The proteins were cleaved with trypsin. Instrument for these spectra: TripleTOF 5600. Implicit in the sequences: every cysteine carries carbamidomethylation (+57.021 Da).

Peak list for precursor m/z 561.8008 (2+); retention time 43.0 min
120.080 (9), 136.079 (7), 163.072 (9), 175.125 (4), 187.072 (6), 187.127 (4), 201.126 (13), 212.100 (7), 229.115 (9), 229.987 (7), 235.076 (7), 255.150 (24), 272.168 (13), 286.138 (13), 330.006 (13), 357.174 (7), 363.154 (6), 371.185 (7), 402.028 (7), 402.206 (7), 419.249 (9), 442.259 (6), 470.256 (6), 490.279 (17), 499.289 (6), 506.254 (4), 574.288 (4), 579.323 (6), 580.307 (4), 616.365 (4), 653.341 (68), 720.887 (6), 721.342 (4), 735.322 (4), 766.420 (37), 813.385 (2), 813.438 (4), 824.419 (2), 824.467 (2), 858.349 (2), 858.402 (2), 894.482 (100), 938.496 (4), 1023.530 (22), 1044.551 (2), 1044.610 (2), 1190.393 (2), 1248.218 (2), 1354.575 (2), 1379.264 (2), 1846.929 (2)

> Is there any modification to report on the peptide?
No, none to report.

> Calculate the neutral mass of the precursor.
The neutral mass is 1121.587 Da, from (m/z − 1.00728) × 2.

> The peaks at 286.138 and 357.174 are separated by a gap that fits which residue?
For a gap of 71.036, the match is alanine (A), with residue mass 71.037.

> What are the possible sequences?
1. VEGAIYAFPR (99%)

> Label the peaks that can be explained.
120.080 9 imm(F)
136.079 7 ?
163.072 9 ?
175.125 4 ?
187.072 6 int. EG
187.127 4 ?
201.126 13 a2
212.100 7 ?
229.115 9 b2
229.987 7 ?
235.076 7 ?
255.150 24 y2-NH3
272.168 13 y2
286.138 13 b3
330.006 13 ?
357.174 7 b4
363.154 6 ?
371.185 7 ?
402.028 7 ?
402.206 7 y3-NH3
419.249 9 y3
442.259 6 ?
470.256 6 b5
490.279 17 y4
499.289 6 ?
506.254 4 ?
574.288 4 ?
579.323 6 ?
580.307 4 ?
616.365 4 ?
653.341 68 y5
720.887 6 ?
721.342 4 ?
735.322 4 ?
766.420 37 y6
813.385 2 ?
813.438 4 ?
824.419 2 ?
824.467 2 ?
858.349 2 ?
858.402 2 ?
894.482 100 y8
938.496 4 ?
1023.530 22 y9
1044.551 2 ?
1044.610 2 ?
1190.393 2 ?
1248.218 2 ?
1354.575 2 ?
1379.264 2 ?
1846.929 2 ?

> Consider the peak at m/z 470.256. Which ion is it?
The identity of the m/z 470.256 peak is b5: the first 5 residues (VEGAI), charge 1+.

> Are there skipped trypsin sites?
There are none.

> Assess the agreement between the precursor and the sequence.
Error +0.1 ppm vs. calculated m/z 561.8007.